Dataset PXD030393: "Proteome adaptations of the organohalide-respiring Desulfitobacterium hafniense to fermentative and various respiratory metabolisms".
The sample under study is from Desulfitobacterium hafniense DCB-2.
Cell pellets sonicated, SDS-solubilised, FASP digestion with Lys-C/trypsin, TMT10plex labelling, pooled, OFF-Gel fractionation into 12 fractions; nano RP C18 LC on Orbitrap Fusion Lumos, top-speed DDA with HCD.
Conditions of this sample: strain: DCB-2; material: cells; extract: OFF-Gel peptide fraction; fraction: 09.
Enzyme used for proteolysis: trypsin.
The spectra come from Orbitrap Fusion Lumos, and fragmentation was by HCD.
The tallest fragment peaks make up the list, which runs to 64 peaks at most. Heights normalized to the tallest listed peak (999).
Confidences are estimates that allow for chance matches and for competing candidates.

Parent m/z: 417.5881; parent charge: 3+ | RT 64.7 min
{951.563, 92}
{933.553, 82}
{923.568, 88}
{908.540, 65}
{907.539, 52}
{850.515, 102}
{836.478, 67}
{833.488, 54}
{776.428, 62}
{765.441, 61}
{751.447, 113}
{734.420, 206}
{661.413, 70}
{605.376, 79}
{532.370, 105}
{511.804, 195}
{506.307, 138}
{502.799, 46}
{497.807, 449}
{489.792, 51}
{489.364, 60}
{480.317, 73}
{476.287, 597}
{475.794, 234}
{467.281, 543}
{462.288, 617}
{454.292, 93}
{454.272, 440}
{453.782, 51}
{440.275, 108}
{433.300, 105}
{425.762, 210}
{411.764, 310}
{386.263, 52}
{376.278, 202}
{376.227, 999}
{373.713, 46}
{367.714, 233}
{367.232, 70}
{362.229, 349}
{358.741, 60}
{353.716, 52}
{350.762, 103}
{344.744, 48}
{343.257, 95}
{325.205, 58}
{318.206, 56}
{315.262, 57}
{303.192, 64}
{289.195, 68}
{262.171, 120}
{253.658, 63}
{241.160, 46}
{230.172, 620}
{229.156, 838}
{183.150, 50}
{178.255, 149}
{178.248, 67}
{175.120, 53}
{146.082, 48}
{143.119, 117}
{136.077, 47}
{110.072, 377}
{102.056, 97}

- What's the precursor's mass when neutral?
  In daltons, 1249.742, from (m/z − 1.00728) × 3.

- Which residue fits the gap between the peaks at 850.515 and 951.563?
  Between the peaks lies a gap of 101.048, matching threonine (T), for which the residue mass is 101.048.

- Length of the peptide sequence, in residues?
  Residue count: 9.

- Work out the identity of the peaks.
  102.056: Imm-E; 110.072: Imm-H; 229.156: y_2; 230.172: cleaved tag; 253.658: b_2-NH3++; 262.171: b_2++; 303.192: b_3-NH3++; 367.232: b_1; 367.714: b_4-NH3++; 376.227: b_4++; 425.762: b_5++; 467.281: b_6-H2O++; 476.287: b_6++; 502.799: b_7-H2O++; 506.307: b_2-NH3; 511.804: b_7++; 605.376: b_3-NH3; 734.420: b_4-NH3; 751.447: b_4; 833.488: b_5-NH3; 850.515: b_5; 923.568: a_6; 933.553: b_6-H2O; 951.563: b_6

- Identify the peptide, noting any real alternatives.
  [TMT6plex]-HRVEVTAPL
Estimated probability: 0.98

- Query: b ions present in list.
  b1, b2, b4, b5, b6 and b7.